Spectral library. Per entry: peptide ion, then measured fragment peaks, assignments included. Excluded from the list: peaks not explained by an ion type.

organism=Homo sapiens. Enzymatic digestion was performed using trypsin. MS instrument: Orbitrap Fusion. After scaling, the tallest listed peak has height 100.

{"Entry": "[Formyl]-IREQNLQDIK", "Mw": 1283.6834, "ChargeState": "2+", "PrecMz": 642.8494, "ms2": [[1138.592, 13, "b9"], [1025.508, 100, "b8"], [1008.488, 6, "b8-NH3"], [1007.512, 4, "b8-H2O"], [910.482, 13, "b7"], [882.483, 4, "a7"], [841.441, 3, "y7-NH3"], [782.422, 15, "b6"], [765.398, 3, "b6-NH3"], [754.426, 7, "a6"], [669.338, 22, "b5"], [634.338, 6, "precursor-NH3^2"], [633.846, 8, "precursor-H2O^2"], [561.280, 2, "b9-NH3^2"], [555.294, 6, "b4"], [503.283, 3, "y4"], [427.238, 3, "b3"], [391.716, 3, "b6^2"], [375.228, 9, "y3"], [335.170, 3, "b5^2"], [298.189, 3, "b2"], [260.199, 41, "y2"], [244.094, 6, "internal-QD"], [242.187, 4, "y2-H2O"], [147.113, 31, "y1"], [142.086, 2, "b1"], [130.087, 13, "y1-NH3"], [129.103, 21, "y1-H2O"]]}
Match probability: 85%